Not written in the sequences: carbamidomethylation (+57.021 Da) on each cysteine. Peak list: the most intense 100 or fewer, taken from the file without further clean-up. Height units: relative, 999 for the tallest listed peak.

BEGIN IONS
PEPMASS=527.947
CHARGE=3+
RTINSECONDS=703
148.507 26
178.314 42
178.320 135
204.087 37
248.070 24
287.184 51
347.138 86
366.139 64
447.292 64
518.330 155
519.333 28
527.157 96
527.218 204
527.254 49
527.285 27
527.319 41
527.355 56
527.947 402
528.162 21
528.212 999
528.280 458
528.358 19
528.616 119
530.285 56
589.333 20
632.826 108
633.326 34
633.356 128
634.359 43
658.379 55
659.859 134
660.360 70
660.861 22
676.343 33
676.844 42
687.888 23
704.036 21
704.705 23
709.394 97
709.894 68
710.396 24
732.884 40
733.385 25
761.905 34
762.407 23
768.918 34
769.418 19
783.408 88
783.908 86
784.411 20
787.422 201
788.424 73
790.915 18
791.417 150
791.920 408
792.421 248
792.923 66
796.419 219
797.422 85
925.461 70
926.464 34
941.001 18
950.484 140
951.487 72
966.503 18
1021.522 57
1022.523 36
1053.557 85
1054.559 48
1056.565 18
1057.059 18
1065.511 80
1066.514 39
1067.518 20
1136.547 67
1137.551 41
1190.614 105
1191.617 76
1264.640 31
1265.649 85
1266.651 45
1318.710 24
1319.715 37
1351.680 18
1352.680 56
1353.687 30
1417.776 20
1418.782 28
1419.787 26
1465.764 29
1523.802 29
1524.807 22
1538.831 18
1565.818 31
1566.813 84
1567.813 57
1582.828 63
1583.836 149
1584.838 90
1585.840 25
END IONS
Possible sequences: {"TLSKADYEKHKVY": "99%"}
Mods: none
Molecular formula: C72H112N18O22
Bonds covered: 12 of 12
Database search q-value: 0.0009
Neutral mass: 1580.819 Da
Peak labels:
- c4+, 447.292
- c5+, 518.330
- c5+ 13C, 519.333
- prec+++, 527.947
- prec+++ 13C, 528.280
- prec+++ 13C2, 528.616
- z4+, 530.285
- z10++, 632.826
- z10++ 13C, 633.326
- c6+, 633.356
- c6+ 13C, 634.359
- z5+, 658.379
- c11++, 659.859
- c11++ 13C, 660.360
- c11++ 13C2, 660.861
- z11++, 676.343
- z11++ 13C, 676.844
- c12++, 709.394
- c12++ 13C, 709.894
- c12++ 13C2, 710.396
- z12++, 732.884
- z12++ 13C, 733.385
- z6+H+, 788.424
- prec++, 791.417
- c7+, 796.419
- c7+ 13C, 797.422
- c8+, 925.461
- c8+ 13C, 926.464
- z7+, 950.484
- z7+H+, 951.487
- y7+, 966.503
- c9+, 1053.557
- c9+ 13C, 1054.559
- z8+, 1065.511
- z8+H+, 1066.514
- z8+H+ 13C, 1067.518
- z9+, 1136.547
- z9+H+, 1137.551
- c10+, 1190.614
- c10+ 13C, 1191.617
- z10+, 1264.640
- z10+H+, 1265.649
- z10+H+ 13C, 1266.651
- c11+, 1318.710
- c11+ 13C, 1319.715
- z11+, 1351.680
- z11+H+, 1352.680
- z11+H+ 13C, 1353.687
- c12+, 1417.776
- c12+ 13C, 1418.782
- c12+ 13C2, 1419.787
- z12+H+, 1465.764

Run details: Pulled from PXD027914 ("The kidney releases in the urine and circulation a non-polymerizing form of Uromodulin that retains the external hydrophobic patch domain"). The material is from Homo sapiens. Sample details: method: Orbitrap Fusion Lumos, chymotrypsin digest, EThcD. Protease used: chymotrypsin. MS2 fragmentation method: EThcD.